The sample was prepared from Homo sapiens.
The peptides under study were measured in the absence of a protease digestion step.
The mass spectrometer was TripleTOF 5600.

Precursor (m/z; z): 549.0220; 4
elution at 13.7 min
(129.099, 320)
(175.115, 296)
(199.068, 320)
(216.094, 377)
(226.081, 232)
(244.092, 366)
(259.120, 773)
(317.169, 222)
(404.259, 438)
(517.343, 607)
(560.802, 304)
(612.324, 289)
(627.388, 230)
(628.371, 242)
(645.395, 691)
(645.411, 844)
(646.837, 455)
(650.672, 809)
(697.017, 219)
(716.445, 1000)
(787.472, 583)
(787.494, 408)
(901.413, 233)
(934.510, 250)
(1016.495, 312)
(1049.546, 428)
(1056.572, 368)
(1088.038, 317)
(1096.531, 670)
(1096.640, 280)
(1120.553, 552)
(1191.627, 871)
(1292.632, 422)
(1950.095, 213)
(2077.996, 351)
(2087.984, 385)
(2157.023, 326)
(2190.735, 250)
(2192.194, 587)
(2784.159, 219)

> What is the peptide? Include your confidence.
NEDLRSWTAADM(ox)AAQITKR (0.99)

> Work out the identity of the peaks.
- 175.115: y1 +R
- 404.259: y3 +TK
- 517.343: y4 +I
- 645.411: y5 +Q
- 716.445: y6 +A
- 787.472: y7 +A
- 934.510: y8 +M(ox)
- 1049.546: y9 +D
- 1120.553: y10 +A
- 560.802: y10(2+)
- 1191.627: y11 +A
- 1292.632: y12 +T
- 646.837: y12(2+)
- 612.324: y16(3+)
- 650.672: y17(3+) +D
- 244.092: b2 +NE
- 901.413: b7
- 627.388: y5-H2O
- 628.371: y5-NH3
- 1056.572: y10-CH4SO
- 226.081: b2-H2O
- 216.094: a2